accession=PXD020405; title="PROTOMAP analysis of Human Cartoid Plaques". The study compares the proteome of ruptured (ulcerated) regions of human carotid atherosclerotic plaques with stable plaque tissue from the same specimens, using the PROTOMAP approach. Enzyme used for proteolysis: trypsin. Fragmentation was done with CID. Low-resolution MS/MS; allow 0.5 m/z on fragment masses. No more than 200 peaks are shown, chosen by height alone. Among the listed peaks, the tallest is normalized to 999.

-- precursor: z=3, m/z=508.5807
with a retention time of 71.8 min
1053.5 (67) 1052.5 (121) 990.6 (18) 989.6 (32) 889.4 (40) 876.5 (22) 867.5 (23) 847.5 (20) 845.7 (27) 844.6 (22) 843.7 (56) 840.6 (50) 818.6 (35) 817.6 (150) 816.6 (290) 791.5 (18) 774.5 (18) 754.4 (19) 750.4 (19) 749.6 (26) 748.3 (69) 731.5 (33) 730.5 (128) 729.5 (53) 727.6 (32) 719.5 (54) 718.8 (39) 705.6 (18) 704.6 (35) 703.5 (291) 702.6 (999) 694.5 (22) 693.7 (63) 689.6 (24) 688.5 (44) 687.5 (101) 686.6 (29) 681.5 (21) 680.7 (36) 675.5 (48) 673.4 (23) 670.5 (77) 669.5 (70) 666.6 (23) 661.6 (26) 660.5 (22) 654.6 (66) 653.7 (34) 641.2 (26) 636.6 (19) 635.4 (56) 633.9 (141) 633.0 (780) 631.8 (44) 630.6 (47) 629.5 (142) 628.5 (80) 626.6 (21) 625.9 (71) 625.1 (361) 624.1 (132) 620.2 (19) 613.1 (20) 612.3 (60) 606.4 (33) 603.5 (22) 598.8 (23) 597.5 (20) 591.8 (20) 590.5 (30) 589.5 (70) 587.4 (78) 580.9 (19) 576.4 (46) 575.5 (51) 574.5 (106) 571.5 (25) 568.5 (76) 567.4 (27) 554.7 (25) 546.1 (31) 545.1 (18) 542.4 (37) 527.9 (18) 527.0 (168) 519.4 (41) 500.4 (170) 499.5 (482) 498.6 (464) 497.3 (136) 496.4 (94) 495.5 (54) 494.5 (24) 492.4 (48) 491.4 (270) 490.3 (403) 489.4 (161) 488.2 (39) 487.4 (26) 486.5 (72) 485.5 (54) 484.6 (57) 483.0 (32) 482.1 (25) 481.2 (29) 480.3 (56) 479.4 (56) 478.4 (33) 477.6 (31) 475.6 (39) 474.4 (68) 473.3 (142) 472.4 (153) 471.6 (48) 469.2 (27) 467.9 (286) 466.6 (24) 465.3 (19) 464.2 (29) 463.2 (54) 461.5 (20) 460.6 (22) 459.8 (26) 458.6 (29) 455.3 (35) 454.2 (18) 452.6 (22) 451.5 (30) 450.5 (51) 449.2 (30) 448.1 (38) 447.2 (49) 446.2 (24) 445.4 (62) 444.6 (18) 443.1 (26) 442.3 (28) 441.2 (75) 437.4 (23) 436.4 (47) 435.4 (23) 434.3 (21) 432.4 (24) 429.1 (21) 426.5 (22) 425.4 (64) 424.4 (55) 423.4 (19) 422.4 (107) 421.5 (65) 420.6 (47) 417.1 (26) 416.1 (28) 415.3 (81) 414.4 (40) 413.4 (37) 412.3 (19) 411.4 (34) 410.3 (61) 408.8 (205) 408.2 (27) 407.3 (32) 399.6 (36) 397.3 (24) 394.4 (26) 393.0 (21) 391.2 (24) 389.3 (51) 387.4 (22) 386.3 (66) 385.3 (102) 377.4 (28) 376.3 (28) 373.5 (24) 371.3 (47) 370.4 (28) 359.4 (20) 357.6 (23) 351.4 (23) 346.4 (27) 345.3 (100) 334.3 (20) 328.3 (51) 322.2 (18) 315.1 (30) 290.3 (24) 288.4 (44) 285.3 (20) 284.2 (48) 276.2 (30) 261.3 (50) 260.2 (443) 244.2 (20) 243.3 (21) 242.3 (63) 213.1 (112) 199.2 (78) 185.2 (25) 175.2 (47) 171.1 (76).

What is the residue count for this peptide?
Residues: 12.

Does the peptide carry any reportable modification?
Yes, namely propionamide on C1 and carbamidomethylation on C6.

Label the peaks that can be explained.
mz,ion
260.2,y2
276.2,b2
389.3,b3
472.4,y4
489.4,a4
527.0,b8²⁺
625.1,y10²⁺
633.0,b10²⁺
635.4,y5
636.6,y5+i
1052.5,b8
1053.5,b8+i

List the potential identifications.
C(pam)TLKPC(cam)DYPDIK, probability 90%

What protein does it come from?
Complement factor H (CFH, P08603), residues 320 to 331.

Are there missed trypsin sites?
Count: 0.